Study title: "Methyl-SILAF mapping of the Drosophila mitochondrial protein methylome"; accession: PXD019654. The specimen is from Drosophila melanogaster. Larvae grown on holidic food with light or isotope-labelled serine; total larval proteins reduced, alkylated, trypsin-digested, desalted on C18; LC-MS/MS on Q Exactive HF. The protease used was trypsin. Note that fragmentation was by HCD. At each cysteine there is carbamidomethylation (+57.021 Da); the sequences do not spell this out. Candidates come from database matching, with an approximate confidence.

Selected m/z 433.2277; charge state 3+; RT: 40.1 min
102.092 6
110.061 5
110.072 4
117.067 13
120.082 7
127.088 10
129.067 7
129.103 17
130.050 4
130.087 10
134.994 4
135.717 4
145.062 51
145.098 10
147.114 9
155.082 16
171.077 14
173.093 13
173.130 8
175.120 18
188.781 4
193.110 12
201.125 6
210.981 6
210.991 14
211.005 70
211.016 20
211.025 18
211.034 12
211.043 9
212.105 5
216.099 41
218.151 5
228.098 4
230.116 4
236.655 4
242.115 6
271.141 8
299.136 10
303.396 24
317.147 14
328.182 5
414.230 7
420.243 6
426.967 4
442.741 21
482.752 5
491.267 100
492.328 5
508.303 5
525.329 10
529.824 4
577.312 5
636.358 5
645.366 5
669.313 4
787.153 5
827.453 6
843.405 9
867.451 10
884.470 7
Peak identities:
y(10)++: 491.267
b(2)+: 145.062
b(3)+: 216.099
y(9)++: 442.741
y(1)+: 175.120
int PG: 155.082
b(4)+: 317.147
a(2)+: 117.067
int AT: 173.093
b(4)-H2O+: 299.136
int AT-CO: 145.098
int PG-CO: 127.088
y(4)+: 525.329
y(9)-NH3+: 867.451
y(8)++: 414.230
int GA: 129.067
y(9)+: 884.470
y(8)+: 827.453
int PGS: 242.115
y(4)-NH3+: 508.303
y(10)-NH3++: 482.752
y(12)++: 577.312
y(6)-NH3+: 636.358
int GAT-H2O: 212.105
int GAT: 230.116
Sequences that fit:
1) SGATPGSSGAPRPR (confidence 99%)
Modifications: none; Calculated mass: 1296.6535 Da; Precursor error: +6.0 ppm; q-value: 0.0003; From protein: Protein phosphatase (Dmel\CG12091, Q9W0E2); Location: 42-55; Taxon: Drosophila melanogaster; Neutral mass: 1296.661 Da; Residues the ladder does not order: S1-G2, S7-A10, P11-P13